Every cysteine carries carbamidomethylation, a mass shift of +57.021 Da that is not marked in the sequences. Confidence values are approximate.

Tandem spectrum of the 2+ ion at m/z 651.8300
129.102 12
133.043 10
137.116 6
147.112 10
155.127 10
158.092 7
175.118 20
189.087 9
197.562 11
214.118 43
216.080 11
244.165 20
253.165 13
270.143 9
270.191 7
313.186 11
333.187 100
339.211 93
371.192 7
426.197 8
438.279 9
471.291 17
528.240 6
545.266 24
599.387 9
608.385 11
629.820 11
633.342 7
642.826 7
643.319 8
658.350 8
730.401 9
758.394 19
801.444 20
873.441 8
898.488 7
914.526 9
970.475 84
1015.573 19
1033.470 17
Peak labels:
ion	m/z
y1	175.118
y3	333.187
y5	545.266
y6	658.350
y8	873.441
y9	1033.470
b2	270.191
b6	758.394
b8	970.475
y1-NH3	158.092
y5-NH3	528.240
b2-NH3	253.165
b6-NH3^2	371.192
a6	730.401
precursor-H2O^2	642.826
precursor-NH3^2	643.319
imm. C(cam)	133.043
Putative IDs:
* LRCNTLPDTGR, almost certain
PTMs: only the fixed ones | Calculated monoisotopic mass: 1301.6510 Da | Intensity explained: 49% | Source protein: Mediator of RNA polymerase II transcription subunit 12 (MED12, Q93074) | Position in protein: 81-91 | Taxon: Homo sapiens | Order taken from the database: L1-R2, N4-T5, P7-D8, T9-G10

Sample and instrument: Taxon: Homo sapiens. Sample conditions: strain: HEK293; material: cells; extract: total proteome; method: SILAC labelling; fraction: 03. Protease used: trypsin. The spectra were recorded with HCD fragmentation.